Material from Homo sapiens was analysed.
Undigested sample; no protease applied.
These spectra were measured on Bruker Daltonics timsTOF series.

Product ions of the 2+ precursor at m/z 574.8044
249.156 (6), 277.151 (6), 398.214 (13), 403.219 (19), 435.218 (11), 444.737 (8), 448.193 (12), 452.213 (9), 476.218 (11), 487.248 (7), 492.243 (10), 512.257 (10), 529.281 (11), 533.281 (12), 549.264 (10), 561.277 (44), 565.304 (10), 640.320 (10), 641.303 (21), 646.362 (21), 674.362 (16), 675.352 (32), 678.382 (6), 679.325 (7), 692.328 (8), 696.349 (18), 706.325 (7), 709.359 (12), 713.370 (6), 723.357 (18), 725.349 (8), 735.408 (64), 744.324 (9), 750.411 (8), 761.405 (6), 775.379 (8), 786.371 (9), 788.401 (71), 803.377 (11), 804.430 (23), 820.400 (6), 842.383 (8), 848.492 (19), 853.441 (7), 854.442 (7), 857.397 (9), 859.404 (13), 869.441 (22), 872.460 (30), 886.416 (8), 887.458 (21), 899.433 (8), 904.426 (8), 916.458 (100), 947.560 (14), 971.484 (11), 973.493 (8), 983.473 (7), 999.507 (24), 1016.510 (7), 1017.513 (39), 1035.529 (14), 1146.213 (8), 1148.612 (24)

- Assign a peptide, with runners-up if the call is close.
  LYFHINQTL
Confidence: high
Other contenders: none found

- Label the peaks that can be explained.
  872.460 -> y(7); 1035.529 -> y(8); 277.151 -> b(2); 561.277 -> b(4); 674.362 -> b(5); 788.401 -> b(6); 916.458 -> b(7); 1017.513 -> b(8); 854.442 -> y(7)-H2O; 899.433 -> b(7)-NH3; 999.507 -> b(8)-H2O; 249.156 -> a(2); 533.281 -> a(4); 646.362 -> a(5); 1148.612 -> precursor; 398.214 -> int. FHI; 448.193 -> int. YFH; 512.257 -> int. FHIN

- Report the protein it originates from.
  Protein VCF1 (VCF1, Q969W3), residues 162 to 170.

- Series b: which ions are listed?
  b2, b4, b5, b6, b7 and b8.

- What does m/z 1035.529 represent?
  You are looking at y(8) at m/z 1035.529, which corresponds to the last 8 residues (YFHINQTL), charge 1+.